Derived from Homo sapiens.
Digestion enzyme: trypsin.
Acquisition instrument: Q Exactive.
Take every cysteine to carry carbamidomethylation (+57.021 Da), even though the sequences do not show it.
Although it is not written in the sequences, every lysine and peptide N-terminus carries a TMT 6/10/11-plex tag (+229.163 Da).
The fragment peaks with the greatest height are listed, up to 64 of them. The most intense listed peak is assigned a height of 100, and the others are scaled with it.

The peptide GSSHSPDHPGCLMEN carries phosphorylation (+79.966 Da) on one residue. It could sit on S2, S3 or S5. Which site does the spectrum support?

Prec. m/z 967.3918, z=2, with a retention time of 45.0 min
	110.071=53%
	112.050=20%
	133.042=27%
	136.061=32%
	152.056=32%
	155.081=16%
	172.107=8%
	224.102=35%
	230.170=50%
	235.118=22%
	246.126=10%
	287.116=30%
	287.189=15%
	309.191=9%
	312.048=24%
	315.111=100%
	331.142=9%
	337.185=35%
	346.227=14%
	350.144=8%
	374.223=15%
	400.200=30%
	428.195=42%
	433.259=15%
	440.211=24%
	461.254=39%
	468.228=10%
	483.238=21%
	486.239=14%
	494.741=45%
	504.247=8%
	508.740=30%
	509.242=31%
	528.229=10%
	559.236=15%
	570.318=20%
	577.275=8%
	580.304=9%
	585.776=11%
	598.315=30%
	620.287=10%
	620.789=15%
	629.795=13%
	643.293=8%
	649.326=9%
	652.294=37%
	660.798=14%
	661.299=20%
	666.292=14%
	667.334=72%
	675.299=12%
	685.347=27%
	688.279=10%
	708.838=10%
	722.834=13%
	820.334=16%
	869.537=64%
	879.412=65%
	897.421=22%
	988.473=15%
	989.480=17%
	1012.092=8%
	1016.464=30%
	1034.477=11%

b3 at 461.254 and b4 at 598.315 can be explained by S5 but not by S3. b2 at 374.223, b3 at 461.254 and b4 at 598.315: consistent with S5, not with S2. S5 is the modified position, so the peptide reads GSSHS[+79.9663]PDHPGCLMEN.

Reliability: 99%
Assignments: int(PGC) 315.11 | b5-H3PO4 667.33 | b7-H3PO4 879.41 | immonium H 110.07 | cleaved tag 230.17 | int(PGCL) 428.20 | b3 461.25 | b8-H3PO4++ isotope 509.24 | b4 598.32 | b8-H3PO4++ 508.74 | b8-H3PO4 1016.46 | immonium C(cam) 133.04 | b7-H3PO4++ 440.21 | a4 570.32 | y7 820.33 | a3 433.26 | b2 374.22 | int(PGCLM) 559.24 | b1 287.19 | a2 346.23 | b10-H3PO4++ 585.78 | y12-H3PO4++ 688.28 | int(GCL) 331.14 | b4-H2O 580.30 | int(PDH) 350.14